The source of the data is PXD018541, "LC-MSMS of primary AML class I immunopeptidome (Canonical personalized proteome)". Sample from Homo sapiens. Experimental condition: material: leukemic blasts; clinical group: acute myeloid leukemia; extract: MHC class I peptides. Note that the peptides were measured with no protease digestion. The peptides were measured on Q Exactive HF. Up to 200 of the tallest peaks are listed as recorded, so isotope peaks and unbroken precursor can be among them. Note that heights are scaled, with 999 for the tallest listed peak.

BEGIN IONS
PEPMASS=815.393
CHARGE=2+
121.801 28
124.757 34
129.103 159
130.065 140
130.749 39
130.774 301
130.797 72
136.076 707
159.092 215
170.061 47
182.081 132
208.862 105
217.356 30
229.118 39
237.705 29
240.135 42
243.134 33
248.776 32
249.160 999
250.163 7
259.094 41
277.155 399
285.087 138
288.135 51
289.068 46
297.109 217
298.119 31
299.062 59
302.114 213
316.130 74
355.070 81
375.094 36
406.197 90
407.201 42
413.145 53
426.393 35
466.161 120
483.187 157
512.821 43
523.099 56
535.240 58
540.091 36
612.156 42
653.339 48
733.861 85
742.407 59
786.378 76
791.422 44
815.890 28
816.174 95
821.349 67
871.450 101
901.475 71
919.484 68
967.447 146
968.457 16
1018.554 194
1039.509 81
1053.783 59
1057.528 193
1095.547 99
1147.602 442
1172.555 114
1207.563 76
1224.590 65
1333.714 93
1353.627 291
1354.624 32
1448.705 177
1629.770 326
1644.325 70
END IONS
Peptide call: YLEEKKQVEWDY, very strong
Chemical formula: C76H108N16O24 | Monoisotopic mass: 1628.7722 Da | Intensity explained: 67% | Cleavages seen: 11 of 11 | Protein: Guanylate-binding protein 4 (GBP4, Q96PP9) | Protein positions: 450-461 | Organism: Homo sapiens | Order taken from the database: none
What each peak is:
| m/z | ion |
|---|---|
| 182.08 | y1 |
| 297.11 | y2 |
| 483.19 | y3 |
| 967.45 | y7 |
| 1095.55 | y8 |
| 1224.59 | y9 |
| 1353.63 | y10 |
| 733.86 | y11++ |
| 277.16 | b2 |
| 406.20 | b3 |
| 535.24 | b4 |
| 791.42 | b6 |
| 919.48 | b7 |
| 1018.55 | b8 |
| 1147.60 | b9 |
| 1448.71 | b11 |
| 821.35 | y6-H2O |
| 1207.56 | y9-NH3 |
| 901.48 | b7-H2O |
| 249.16 | a2 |
| 1629.77 | prec |
| 229.12 | int VE |
| 243.13 | int LE |
| 259.09 | int EE |
| 288.14 | int EW-CO |
| 298.12 | int EW-H2O |
| 302.11 | int WD |
| 316.13 | int EW |
| 136.08 | immonium Y |
| 159.09 | immonium W |
| 250.16 | a2 isotope |
| 407.20 | b3 isotope |
| 968.46 | y7 isotope |
| 1354.62 | y10 isotope |